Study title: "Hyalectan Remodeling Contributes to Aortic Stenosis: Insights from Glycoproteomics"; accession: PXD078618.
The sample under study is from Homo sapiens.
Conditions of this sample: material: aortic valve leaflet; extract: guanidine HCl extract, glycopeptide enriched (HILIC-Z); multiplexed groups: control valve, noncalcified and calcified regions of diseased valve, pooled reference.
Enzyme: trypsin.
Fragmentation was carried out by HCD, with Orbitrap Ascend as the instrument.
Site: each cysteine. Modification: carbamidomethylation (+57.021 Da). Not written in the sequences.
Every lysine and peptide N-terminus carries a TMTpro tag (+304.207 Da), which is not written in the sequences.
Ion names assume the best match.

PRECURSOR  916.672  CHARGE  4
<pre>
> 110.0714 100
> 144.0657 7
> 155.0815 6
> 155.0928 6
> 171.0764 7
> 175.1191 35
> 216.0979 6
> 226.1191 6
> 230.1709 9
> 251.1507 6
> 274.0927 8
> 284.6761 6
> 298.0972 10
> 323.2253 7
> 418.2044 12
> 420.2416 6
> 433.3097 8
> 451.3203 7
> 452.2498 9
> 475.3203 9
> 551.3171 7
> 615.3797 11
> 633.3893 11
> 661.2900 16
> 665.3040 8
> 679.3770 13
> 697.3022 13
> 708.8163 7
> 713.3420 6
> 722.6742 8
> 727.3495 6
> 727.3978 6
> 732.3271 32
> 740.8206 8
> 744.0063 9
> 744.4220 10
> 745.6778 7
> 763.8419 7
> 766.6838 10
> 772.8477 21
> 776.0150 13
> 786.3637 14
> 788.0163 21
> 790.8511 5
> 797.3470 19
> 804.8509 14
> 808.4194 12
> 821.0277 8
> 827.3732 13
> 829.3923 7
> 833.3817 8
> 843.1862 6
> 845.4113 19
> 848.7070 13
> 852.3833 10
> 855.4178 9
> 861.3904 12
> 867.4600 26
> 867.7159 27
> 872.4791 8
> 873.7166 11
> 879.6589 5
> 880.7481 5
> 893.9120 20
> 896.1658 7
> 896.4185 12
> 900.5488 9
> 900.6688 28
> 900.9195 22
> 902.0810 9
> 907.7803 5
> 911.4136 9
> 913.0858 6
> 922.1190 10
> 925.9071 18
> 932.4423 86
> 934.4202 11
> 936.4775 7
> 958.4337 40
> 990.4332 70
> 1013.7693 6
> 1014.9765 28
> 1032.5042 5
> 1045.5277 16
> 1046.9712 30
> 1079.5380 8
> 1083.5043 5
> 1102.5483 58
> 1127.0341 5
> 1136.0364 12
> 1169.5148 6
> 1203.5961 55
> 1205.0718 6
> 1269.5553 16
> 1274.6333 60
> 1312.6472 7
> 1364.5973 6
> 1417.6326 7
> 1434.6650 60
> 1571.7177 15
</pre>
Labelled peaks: y1 175.1191, y3 418.2044, y5 661.2900, y6 732.3271, y7 845.4113, y8 932.4423, y9 1045.5277, y10 1102.5483, y11 1203.5961, y12 1274.6333, y13 1434.6650, y14 1571.7177, y14²⁺ 786.3637, y20²⁺ 1136.0364, y23²⁺ 1364.5973, b1 452.2498, b2 551.3171, b3 679.3770, b4 808.4194, b5 936.4775, b8²⁺ 697.3022, b9²⁺ 740.8206, b10²⁺ 804.8509, b11²⁺ 861.3904, b12²⁺ 925.9071, b13²⁺ 990.4332, b14²⁺ 1046.9712, b15³⁺ 744.0063, b16³⁺ 797.3470, b17³⁺ 821.0277, b19³⁺ 873.7166, b20³⁺ 911.4136, y13-NH3 1417.6326, y20-H2O²⁺ 1127.0341, b3-CH4SO 615.3797, b4-CH4SO 744.4220, b5-CH4SO 872.4791, b6-CH4SO 1032.5042, b11-H2O²⁺ 852.3833, parent-CH4SO⁴⁺ 900.6688, SQ internal 216.0979, LH internal 251.1507, CH internal 298.0972, immonium H 110.0714, parent-CH4SO⁴⁺+i 900.9195
Match: M[Oxidation]VQEQCCHSQLEELHCATGISLANEQDR (prob. 99%)
Modifications: oxidation on M1
Explained intensity: 64%
Cleavages seen: 23 of 27
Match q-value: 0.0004
Source protein: Fibulin-1 (FBLN1, P23142)
Position in protein: 63-90
Species: Homo sapiens
Residues the ladder does not order: C6-H8, N24-E25, Q26-D27